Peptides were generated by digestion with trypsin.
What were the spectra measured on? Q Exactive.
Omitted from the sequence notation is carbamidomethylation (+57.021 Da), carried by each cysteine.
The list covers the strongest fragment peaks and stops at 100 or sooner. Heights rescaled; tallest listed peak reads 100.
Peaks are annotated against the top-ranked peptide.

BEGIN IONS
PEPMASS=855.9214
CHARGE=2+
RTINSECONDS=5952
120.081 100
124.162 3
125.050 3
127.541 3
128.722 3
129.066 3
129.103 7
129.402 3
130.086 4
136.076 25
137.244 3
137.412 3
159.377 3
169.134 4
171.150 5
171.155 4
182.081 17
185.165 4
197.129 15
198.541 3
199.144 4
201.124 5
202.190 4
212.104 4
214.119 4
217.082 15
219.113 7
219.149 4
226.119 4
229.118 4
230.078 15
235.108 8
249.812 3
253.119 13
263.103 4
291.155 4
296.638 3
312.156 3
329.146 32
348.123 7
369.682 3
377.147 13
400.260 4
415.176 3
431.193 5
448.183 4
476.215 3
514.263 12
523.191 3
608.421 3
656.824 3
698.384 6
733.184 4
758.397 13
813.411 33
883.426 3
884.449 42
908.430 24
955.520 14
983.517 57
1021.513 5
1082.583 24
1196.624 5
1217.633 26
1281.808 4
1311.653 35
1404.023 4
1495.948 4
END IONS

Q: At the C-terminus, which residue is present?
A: Tyrosine, Y.

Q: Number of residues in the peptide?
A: 15 residues long.

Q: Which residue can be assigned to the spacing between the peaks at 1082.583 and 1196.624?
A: Gap: 114.041 | Match: asparagine (N) | Residue mass: 114.043

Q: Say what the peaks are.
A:
m/z 182.08: y1 +Y
m/z 253.12: y2 +A
m/z 514.26: b4
m/z 698.38: b6 +LA
m/z 813.41: b7 +D
m/z 884.45: b8 +A
m/z 983.52: b9 +V
m/z 1082.58: b10 +V
m/z 1196.62: b11 +N
m/z 1311.65: b12 +D
m/z 235.11: y2-18
m/z 955.52: a9
m/z 171.15: internal VV-28
m/z 199.14: internal VV
m/z 201.12: internal DL-28
m/z 214.12: internal VN
m/z 219.11: internal FA
m/z 229.12: internal DL
m/z 230.08: internal ND
m/z 263.10: internal DF
m/z 329.15: internal VND
m/z 377.15: internal NDF
m/z 448.18: internal NDFA
m/z 476.22: internal VNDF
m/z 120.08: immonium F
m/z 136.08: immonium Y

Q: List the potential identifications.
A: RLEDLADAVVNDFAY (99%)

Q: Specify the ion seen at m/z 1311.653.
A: That's b12 at m/z 1311.653, in other words the first 12 residues (RLEDLADAVVND), charge 1+.

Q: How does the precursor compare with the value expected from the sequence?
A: From the calculated m/z, 855.9203, an error of +1.3 ppm follows.

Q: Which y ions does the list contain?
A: y1 and y2.